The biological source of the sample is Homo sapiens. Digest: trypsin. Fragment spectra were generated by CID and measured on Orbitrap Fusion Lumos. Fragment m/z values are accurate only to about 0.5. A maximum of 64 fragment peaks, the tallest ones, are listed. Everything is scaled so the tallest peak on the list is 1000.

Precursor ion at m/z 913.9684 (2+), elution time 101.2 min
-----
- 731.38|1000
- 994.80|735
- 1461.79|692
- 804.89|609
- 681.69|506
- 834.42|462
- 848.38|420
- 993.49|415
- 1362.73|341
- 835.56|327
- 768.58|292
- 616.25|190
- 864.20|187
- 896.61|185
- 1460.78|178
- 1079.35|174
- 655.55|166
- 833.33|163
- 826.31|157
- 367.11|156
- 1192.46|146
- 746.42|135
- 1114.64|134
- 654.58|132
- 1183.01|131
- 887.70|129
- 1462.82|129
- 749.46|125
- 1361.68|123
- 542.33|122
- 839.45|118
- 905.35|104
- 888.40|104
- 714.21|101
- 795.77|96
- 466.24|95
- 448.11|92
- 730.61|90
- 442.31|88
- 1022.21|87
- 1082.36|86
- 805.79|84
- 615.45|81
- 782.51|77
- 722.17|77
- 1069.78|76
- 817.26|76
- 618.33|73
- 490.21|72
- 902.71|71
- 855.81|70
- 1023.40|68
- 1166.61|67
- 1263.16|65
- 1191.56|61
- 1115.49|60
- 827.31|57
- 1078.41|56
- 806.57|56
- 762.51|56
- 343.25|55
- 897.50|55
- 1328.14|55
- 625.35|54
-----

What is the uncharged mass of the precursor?
1825.922 Da, which is the difference m/z − 1.00728 multiplied by 2.

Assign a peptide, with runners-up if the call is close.
[TMT6plex]-LFQQSC[Carbamidomethyl]PTGLVFSN
How sure: high
Runners-up: -

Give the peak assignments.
[(367.11, "y(3)"), (466.24, "y(4)"), (834.42, "y(8)"), (343.25, "b(1)"), (490.21, "b(2)"), (746.42, "b(4)"), (833.33, "b(5)"), (993.49, "b(6)"), (1361.68, "b(10)"), (1460.78, "b(11)"), (448.11, "y(4)-H2O"), (1192.46, "y(11)-NH3")]

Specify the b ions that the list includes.
b1, b2, b4, b5, b6, b10 and b11.